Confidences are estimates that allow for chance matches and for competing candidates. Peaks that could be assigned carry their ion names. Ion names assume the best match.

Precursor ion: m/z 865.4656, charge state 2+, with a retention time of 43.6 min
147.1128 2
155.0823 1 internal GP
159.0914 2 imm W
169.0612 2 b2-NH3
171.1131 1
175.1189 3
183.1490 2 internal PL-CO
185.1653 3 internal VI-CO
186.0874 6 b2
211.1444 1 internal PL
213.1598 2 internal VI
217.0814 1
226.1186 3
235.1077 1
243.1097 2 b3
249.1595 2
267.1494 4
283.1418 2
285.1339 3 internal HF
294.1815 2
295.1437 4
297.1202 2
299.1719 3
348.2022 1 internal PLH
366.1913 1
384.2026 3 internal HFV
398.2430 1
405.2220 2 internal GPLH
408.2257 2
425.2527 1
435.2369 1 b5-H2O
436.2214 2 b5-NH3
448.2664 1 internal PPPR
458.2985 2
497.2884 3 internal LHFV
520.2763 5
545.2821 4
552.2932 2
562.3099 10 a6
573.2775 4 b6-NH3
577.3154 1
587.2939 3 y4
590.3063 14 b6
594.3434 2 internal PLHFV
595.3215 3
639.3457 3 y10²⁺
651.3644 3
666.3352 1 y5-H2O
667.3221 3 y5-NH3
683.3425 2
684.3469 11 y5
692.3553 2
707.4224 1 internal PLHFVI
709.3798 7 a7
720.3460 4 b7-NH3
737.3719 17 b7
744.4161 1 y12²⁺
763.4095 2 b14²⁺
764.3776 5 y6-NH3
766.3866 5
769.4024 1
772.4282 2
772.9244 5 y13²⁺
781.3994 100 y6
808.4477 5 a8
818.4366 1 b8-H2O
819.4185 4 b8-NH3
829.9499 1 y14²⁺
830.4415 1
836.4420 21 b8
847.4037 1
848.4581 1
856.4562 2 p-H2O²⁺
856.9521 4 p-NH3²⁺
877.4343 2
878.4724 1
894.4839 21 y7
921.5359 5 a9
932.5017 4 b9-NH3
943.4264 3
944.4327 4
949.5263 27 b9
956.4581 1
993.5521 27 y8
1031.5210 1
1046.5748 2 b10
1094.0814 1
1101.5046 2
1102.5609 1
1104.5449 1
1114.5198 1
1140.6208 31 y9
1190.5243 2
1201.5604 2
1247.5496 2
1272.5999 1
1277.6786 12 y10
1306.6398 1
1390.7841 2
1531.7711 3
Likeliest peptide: ANGPLHFVIPPPREW
Reliability: 99%
Alternative assignments: -
Modified residues: none
Elemental formula: C83H120N22O19
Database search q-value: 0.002
Observed mass: 1728.917 Da
Peptide ends: one end was not made by the enzyme

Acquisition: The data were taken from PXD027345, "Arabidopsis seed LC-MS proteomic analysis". The origin of the sample is Arabidopsis thaliana. Experimental condition: strain: Columbia-0; material: germinating seeds; genotype: wild type; extract: total protein, chloroform/methanol precipitation, tryptic digest. Proteins were cut into peptides with trypsin. The instrument was Q Exactive HF, and the fragmentation method was HCD.